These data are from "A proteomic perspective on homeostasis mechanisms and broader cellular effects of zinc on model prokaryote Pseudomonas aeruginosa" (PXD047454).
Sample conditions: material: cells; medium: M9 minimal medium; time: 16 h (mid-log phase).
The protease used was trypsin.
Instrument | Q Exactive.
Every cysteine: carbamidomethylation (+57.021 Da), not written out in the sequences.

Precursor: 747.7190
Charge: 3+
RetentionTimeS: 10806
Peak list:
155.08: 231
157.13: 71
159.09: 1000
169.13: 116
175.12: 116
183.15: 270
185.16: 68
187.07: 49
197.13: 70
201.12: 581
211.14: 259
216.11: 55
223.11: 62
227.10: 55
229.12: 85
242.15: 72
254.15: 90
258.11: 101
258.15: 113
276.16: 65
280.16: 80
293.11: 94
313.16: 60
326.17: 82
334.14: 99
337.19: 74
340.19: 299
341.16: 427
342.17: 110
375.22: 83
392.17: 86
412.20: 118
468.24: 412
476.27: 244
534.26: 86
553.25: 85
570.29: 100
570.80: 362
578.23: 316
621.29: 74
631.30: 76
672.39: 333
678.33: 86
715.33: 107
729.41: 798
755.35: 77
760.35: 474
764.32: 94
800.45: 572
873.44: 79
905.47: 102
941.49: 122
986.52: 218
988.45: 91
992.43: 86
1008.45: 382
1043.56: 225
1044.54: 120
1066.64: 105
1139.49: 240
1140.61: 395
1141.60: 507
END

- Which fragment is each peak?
  276.16 -> y(2) +EK | 375.22 -> y(3) +V | 476.27 -> y(4) +T | 672.39 -> y(6) +PV | 729.41 -> y(7) +G | 800.45 -> y(8) +A | 986.52 -> y(9) +W | 1043.56 -> y(10) +G | 1140.61 -> y(11) +P | 570.80 -> y(11)++ | 229.12 -> b(2) +DL | 326.17 -> b(3) +P | 988.45 -> b(8) | 258.15 -> y(2)-H2O | 201.12 -> a(2) | 155.08 -> int. PG | 169.13 -> int. PV-CO | 183.15 -> int. LP-CO | 197.13 -> int. PV | 211.14 -> int. LP | 254.15 -> int. GPV | 258.11 -> int. EQ | 293.11 -> int. YE | 340.19 -> int. PLE | 341.16 -> int. PGW | 412.20 -> int. PGWA | 468.24 -> int. PLEQ | 534.26 -> int. LEQY | 631.30 -> int. PLEQY | 760.35 -> int. PLEQYE | 159.09 -> immonium W

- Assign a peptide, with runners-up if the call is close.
  DLPLEQYEIPGWAGPVTVEK [firm]
Probable co-eluting peptide: DAFMLHYNFPPFSVGECGR (3+, m/z 748.67): 175.12 -> y(1) | 187.07 -> b(2) | 334.14 -> b(3) | 392.17 -> y(3) | 578.23 -> y(5) | 992.43 -> b(8) | 1008.45 -> y(9) | 1139.49 -> b(9)